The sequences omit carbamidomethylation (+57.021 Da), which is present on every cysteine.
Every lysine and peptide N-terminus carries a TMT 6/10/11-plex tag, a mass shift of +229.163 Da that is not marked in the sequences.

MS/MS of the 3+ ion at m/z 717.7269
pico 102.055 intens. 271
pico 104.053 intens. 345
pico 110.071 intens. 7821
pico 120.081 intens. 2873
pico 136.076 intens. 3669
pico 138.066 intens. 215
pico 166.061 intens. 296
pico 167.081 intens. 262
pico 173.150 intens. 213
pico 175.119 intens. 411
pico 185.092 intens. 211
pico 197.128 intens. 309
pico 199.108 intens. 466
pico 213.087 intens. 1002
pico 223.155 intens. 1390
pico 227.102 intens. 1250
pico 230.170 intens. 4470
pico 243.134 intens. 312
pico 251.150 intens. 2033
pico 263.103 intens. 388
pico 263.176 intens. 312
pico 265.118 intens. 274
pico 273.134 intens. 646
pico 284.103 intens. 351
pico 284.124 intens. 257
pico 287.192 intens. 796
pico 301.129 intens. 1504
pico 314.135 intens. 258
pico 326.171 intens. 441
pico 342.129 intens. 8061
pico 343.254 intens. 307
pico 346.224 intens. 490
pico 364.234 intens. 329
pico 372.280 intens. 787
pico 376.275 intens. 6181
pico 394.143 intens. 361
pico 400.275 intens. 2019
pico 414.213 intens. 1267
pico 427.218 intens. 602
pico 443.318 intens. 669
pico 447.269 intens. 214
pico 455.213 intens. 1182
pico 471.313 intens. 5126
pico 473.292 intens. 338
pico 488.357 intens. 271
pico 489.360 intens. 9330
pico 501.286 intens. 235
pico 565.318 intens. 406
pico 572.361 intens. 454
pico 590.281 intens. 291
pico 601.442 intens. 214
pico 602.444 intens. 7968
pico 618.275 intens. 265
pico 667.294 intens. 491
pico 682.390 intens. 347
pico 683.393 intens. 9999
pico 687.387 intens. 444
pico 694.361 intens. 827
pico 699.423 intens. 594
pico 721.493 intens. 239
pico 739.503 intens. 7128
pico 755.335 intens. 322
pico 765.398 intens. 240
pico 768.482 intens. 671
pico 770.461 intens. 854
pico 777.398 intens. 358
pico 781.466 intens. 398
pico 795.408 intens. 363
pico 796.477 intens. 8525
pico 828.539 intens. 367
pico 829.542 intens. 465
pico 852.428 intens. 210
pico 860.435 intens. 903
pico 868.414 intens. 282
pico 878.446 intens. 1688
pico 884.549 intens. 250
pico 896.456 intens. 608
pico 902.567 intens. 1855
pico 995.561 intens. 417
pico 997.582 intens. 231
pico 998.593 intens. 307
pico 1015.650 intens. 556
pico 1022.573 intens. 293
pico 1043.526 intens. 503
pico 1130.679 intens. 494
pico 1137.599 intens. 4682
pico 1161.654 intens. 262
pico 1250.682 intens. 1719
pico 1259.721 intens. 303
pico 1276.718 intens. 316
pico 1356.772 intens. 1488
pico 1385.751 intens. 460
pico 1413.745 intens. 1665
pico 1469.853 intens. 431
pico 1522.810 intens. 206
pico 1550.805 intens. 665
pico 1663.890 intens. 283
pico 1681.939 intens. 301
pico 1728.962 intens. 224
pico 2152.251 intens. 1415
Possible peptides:
- FSTETTFLVDKYEI (prob. 70%)
Precursor neutral mass: 2150.159 Da
Interpreted peaks:
230.17	tag ion
136.08	immonium Y
120.08	immonium F
878.45	b_6-H2O
1356.77	y_9
694.36	b_4
896.46	b_6
1043.53	b_7
995.56	y_6
565.32	b_3
781.47	y_4
795.41	b_5
777.40	b_5-H2O
243.13	y_2-H2O
102.06	immonium E

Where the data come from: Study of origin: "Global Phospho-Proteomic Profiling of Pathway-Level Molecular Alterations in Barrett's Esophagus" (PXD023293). The sample comes from Homo sapiens. Experimental condition: material: esophageal biopsy; multiplexed: Barrett's esophagus, paired adjacent normal and non-Barrett's control biopsies. The enzyme used for digestion was trypsin. The instrument in this experiment was Q Exactive HF-X. Where isotope peaks gave a fragment's charge, it was converted to its singly charged m/z.